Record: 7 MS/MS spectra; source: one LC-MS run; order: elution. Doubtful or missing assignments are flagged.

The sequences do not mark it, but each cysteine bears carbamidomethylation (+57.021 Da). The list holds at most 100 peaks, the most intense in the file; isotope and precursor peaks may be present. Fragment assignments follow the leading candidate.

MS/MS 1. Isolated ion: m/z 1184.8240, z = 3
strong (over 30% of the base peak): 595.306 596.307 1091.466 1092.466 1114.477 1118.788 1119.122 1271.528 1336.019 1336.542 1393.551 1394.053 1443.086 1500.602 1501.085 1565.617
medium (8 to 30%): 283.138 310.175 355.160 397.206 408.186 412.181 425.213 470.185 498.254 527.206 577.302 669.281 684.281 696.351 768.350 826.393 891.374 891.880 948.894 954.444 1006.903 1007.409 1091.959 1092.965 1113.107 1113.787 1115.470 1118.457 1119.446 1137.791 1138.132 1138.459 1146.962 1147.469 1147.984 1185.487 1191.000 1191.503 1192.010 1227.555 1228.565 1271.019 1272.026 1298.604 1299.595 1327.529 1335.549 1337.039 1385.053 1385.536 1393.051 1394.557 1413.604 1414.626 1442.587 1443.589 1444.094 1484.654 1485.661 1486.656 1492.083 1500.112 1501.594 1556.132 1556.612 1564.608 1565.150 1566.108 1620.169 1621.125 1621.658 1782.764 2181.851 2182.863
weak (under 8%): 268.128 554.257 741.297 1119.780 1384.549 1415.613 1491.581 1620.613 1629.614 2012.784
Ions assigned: no assignments
Sequence: no confident match

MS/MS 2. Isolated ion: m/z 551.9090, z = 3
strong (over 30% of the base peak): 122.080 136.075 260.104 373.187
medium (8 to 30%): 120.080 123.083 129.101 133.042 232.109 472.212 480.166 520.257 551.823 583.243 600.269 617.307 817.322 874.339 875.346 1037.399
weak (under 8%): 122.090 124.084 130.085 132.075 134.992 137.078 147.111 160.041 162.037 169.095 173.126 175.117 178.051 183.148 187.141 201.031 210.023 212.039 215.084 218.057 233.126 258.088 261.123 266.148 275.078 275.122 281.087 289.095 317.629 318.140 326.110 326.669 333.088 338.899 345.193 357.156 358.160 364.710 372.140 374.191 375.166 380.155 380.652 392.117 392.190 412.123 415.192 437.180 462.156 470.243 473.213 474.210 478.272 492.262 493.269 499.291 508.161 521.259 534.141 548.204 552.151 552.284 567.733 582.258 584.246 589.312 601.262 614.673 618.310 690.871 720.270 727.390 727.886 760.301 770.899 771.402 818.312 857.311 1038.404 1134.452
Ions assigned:
147.111 y1+
415.192 y4+
472.212 y5+
600.269 y6+
760.301 y7+
380.652 y7++
817.322 y8+
874.339 y9+
1037.399 y10+
1134.452 y11+
567.733 y11++
260.104 b2+
373.187 b3+
520.257 b4+
617.307 b5+
129.101 y1-H2O+
130.085 y1-NH3+
583.243 y6-NH3+
372.140 y7-NH3++
857.311 y9-NH3+
133.042 a1+
232.109 a2+
345.193 a3+
492.262 a4+
589.312 a5+
218.057 internal-GC
233.126 internal-PY-CO
261.123 internal-PY
275.078 internal-GGC
289.095 internal-CQ
318.140 internal-PYG
326.110 internal-GN(-17.03)GN
375.166 internal-PYGG
120.080 immonium F
136.075 immonium Y
137.078 immonium Y isotope
374.191 b3+ isotope
473.213 y5+ isotope
493.269 a4+ isotope
521.259 b4+ isotope
584.246 y6-NH3+ isotope
618.310 b5+ isotope
875.346 y9+ isotope
1038.404 y10+ isotope
Sequence: CVLFPYGGCQGN(-17.03)GNK (35%); else CVLFPYGGCQGNGN(-17.03)K (35%)

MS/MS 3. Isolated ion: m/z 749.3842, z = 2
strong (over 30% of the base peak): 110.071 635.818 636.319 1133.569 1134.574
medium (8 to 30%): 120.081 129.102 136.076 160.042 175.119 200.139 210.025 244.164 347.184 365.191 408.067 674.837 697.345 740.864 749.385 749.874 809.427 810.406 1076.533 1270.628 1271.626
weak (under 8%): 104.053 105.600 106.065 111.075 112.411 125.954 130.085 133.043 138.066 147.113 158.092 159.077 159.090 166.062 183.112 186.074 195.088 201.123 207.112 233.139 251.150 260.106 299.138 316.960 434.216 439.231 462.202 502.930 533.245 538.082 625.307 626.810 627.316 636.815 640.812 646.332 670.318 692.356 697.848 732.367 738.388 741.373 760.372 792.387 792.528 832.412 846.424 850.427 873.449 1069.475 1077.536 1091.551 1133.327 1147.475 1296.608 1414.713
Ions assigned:
175.119 y1+
439.231 y3+
625.307 y4+
738.388 y5+
809.427 y6+
1076.533 y9+
1133.569 y10+
1270.628 y11+
635.818 y11++
692.356 y12++
365.191 b3+
760.372 b8+
873.449 b9+
158.092 y1-NH3+
792.387 y6-NH3+
626.810 y11-H2O++
627.316 y11-NH3++
347.184 b3-H2O+
200.139 a2+
740.864 p-NH3++
749.385 p++
195.088 internal-HG
251.150 internal-LH
110.071 immonium H
136.076 immonium Y
159.090 immonium W
111.075 immonium H isotope
636.319 y11++ isotope
636.815 y11++ 2nd isotope
1077.536 y9+ isotope
1134.574 y10+ isotope
1271.626 y11+ isotope
Sequence: NLHGD(-18.01)GIALWYTR (85%)

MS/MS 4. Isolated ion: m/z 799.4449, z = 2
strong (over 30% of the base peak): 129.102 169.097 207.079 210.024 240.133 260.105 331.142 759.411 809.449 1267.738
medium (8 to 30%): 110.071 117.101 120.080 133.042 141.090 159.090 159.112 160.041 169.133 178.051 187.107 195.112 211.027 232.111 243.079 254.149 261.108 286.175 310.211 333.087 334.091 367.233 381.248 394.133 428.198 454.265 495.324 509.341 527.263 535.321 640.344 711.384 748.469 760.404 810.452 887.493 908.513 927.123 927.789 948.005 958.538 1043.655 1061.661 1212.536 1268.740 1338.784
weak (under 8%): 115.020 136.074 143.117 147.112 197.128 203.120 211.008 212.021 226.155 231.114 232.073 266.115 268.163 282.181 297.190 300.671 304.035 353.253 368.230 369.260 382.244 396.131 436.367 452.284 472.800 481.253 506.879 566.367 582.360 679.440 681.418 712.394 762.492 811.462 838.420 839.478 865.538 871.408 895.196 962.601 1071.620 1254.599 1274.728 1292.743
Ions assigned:
207.079 y2+
759.411 y8+
887.493 y9+
958.538 y10+
1071.620 y11+
1267.738 y13+
1338.784 y14+
260.105 b2+
331.142 b3+
428.198 b4+
527.263 b5+
640.344 b6+
711.384 b7+
839.478 b8+
1292.743 b13+
1274.728 b13-H2O+
232.111 a2+
254.149 internal-PGV
268.163 internal-APV
297.190 internal-AKP
310.211 internal-PVL
367.233 internal-PGVI
381.248 internal-APVL
382.244 internal-KPGV
454.265 internal-PGVIS
509.341 internal-PVLAK
133.042 immonium C(cam)
261.108 b2+ isotope
712.394 b7+ isotope
1268.740 y13+ isotope
Sequence: VCAPVLAKPGVISVMG (99%)

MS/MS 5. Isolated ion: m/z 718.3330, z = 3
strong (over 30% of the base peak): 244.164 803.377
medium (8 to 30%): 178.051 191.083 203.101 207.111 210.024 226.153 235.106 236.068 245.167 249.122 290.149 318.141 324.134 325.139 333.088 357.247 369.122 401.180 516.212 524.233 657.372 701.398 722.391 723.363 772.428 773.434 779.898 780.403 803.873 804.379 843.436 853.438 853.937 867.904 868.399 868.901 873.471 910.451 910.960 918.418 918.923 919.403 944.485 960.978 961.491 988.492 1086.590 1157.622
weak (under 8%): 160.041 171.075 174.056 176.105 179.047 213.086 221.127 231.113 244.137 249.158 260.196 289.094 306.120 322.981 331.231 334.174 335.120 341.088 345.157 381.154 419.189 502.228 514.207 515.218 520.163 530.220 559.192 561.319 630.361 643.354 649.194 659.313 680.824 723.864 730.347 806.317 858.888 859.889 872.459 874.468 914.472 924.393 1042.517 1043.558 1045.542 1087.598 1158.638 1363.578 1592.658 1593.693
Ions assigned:
244.164 y2+
357.247 y3+
630.361 y5+
701.398 y6+
772.428 y7+
1086.590 y10+
1157.622 y11+
643.354 y12++
723.363 y13++
803.377 y14++
867.904 y15++
918.418 y16++
171.075 b2+
318.141 b3+
419.189 b4+
226.153 y2-H2O+
858.888 y15-H2O++
401.180 b4-H2O+
530.220 b5-H2O+
290.149 a3+
345.157 internal-ACL
520.163 internal-CCQA
245.167 y2+ isotope
723.864 y13++ isotope
773.434 y7+ isotope
803.873 y14++ isotope
804.379 y14++ 2nd isotope
868.399 y15++ isotope
868.901 y15++ 2nd isotope
918.923 y16++ isotope
1087.598 y10+ isotope
Sequence: (+27.99)-AAFTECCQAADKAACLLPK (85%)

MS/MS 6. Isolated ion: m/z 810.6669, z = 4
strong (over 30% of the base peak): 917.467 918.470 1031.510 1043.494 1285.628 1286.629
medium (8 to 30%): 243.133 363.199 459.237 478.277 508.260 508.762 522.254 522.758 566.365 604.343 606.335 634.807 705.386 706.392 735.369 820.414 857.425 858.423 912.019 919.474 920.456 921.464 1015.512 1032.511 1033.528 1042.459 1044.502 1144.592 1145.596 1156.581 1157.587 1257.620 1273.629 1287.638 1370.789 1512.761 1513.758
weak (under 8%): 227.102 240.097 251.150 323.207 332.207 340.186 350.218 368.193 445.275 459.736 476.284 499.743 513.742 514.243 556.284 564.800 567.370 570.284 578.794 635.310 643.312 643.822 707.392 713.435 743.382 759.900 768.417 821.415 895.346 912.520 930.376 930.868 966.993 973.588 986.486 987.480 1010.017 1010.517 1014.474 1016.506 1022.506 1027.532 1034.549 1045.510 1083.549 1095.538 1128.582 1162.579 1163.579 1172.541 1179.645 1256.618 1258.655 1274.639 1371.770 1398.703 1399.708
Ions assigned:
445.275 y4+
1179.645 y10+
768.417 y13++
1034.549 y26+++
251.150 b2+
350.218 b3+
478.277 b4+
606.335 b5+
735.369 b6+
368.193 b6++
920.456 b8+
1033.528 b9+
1162.579 b10+
1031.510 b26+++
759.900 y13-NH3++
332.207 b3-H2O+
1015.512 b9-H2O+
508.260 b9-H2O++
1144.592 b10-H2O+
1273.629 b11-NH3+
508.762 b9-H2O++ isotope
921.464 b8+ isotope
1145.596 b10-H2O+ isotope
1163.579 b10+ isotope
1274.639 b11-NH3+ isotope
Sequence: HLVQQEGQLEQQERQVEHLEQQVGQLK at M+1 (35%); else HLVQQEGQLEQ(+0.98)QERQVEHLEQQVGQLK (20%); else HLVQQEGQLEQQ(+0.98)ERQVEHLEQQVGQLK (15%); else HLVQQEGQLEQQERQ(+0.98)VEHLEQQVGQLK (10%)

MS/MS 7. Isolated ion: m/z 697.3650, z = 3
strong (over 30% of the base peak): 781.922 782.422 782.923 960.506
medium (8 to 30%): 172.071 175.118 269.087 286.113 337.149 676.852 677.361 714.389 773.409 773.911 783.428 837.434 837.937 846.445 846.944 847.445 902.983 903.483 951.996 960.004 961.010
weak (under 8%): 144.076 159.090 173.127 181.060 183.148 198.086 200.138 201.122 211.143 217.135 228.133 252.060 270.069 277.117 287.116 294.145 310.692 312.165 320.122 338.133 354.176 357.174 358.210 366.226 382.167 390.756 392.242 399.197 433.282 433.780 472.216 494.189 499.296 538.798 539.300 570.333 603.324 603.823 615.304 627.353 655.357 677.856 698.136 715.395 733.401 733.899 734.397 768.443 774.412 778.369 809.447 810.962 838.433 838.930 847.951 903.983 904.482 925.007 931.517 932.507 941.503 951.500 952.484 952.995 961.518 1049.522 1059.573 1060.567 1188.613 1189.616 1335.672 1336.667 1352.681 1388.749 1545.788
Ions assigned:
175.118 y1+
538.798 y8++
603.324 y9++
676.852 y10++
733.401 y11++
781.922 y12++
846.445 y13++
902.983 y14++
960.004 y15++
172.071 b1+
286.113 b2+
399.197 b3+
655.357 y5-NH3+
768.443 y6-NH3+
1059.573 y8-NH3+
1188.613 y9-NH3+
1335.672 y10-NH3+
773.409 y12-NH3++
837.434 y13-H2O++
837.937 y13-NH3++
951.500 y15-NH3++
269.087 b2-NH3+
382.167 b3-NH3+
144.076 a1+
183.148 internal-PL-CO
200.138 internal-NL-CO
211.143 internal-PL
228.133 internal-NL
277.117 internal-FE
357.174 internal-NLE
358.210 internal-PLF
778.369 internal-PLFEQY
287.116 b2+ isotope
539.300 y8++ isotope
733.899 y11++ isotope
734.397 y11++ 2nd isotope
773.911 y12-NH3++ isotope
774.412 y12-NH3++ 2nd isotope
782.422 y12++ isotope
782.923 y12++ 2nd isotope
783.428 y12++ 3rd isotope
838.433 y13-NH3++ isotope
838.930 y13-NH3++ 2nd isotope
846.944 y13++ isotope
847.445 y13++ 2nd isotope
847.951 y13++ 3rd isotope
903.483 y14++ isotope
903.983 y14++ 2nd isotope
904.482 y14++ 3rd isotope
951.996 y15-NH3++ isotope
960.506 y15++ isotope
961.010 y15++ 2nd isotope
961.518 y15++ 3rd isotope
1189.616 y9-NH3+ isotope
1336.667 y10-NH3+ isotope
Sequence: (+43.01)-QNLEPLFEQYINNLRR (90%)

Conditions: Organism(s): Homo sapiens. 50 µL urine processed by MStern Blotting (PVDF membrane-based 96-well digestion); LC-MS/MS on Q Exactive with data-dependent acquisition. The sample: material: urine; time: within 72 hours of birth; extract: MStern Blotting tryptic digest. The digestion used trypsin. Acquisition: HCD on Q Exactive.